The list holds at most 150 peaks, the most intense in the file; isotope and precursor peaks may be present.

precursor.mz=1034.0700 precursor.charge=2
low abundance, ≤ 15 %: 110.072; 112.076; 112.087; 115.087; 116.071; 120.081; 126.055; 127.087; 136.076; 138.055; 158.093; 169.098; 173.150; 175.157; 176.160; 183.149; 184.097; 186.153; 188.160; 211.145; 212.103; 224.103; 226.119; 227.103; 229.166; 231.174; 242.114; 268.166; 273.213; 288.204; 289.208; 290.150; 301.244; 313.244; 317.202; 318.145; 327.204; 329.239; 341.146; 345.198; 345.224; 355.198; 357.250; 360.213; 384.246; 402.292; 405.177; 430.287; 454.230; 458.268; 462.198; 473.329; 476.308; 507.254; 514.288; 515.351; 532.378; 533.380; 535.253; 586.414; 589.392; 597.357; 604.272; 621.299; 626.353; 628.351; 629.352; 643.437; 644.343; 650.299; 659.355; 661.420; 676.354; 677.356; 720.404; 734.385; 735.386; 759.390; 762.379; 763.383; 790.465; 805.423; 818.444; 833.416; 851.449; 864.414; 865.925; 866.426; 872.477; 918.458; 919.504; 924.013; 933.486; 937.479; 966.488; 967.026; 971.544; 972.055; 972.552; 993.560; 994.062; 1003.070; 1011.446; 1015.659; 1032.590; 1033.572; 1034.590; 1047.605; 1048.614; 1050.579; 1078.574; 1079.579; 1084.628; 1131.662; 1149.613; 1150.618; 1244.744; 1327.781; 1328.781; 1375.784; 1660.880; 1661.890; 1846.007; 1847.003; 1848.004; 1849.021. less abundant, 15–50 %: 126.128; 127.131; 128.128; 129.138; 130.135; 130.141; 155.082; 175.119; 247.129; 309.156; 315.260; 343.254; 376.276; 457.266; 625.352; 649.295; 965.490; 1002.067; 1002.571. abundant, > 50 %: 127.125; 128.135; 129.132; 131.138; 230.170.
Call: (+229.16)-LSMDM(+15.99)LVLEEEK(+229.16)R, 85%; alternatively (+229.16)-LSM(+15.99)DMLVLEEEK(+229.16)R, 10%
The fragments leave the site open.
Elemental formula: C83[13C]8H157N19[15N]2O28S2
From protein: Ankyrin repeat domain-containing protein 2 (Ankrd2, Q9WV06)
Residues: 35-47
Organism: Mus musculus
Measured neutral mass: 2066.125 Da
Order not fixed by the main ion series: M3-D4, V7-L8
Matched peaks (first sequence): 175.12 y1 | 532.38 y2 | 661.42 y3 | 790.47 y4 | 919.50 y5 | 1131.66 y7 | 1244.74 y8 | 343.25 b1 | 430.29 b2 | 676.35 b4 | 158.09 y1-NH3 | 515.35 y2-NH3 | 1327.78 y9-CH4SO | 1660.88 y12-CH4SO | 759.39 b5-CH4SO | 872.48 b6-CH4SO | 918.46 b6-H2O | 971.54 b7-CH4SO | 1084.63 b8-CH4SO | 315.26 a1 | 402.29 a2 | 1002.07 parent-CH4SO²⁺ | 112.09 imm R-NH3 | 230.17 tag ion | 126.13 tag reporter | 127.13 tag reporter | 127.13 tag reporter | 128.13 tag reporter | 128.14 tag reporter | 129.13 tag reporter | 129.14 tag reporter | 130.14 tag reporter | 130.14 tag reporter | 131.14 tag reporter | 231.17 tag ion+i | 533.38 y2+i | 677.36 b4+i | 972.55 b7-CH4SO+i | 1002.57 parent-CH4SO²⁺+i | 1003.07 parent-CH4SO²⁺+2i | 1328.78 y9-CH4SO+i | 1661.89 y12-CH4SO+i

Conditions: organism=Mus musculus. Conditions of this sample: material: skeletal muscle. Cleavage enzyme: trypsin. The instrument used was Q Exactive HF.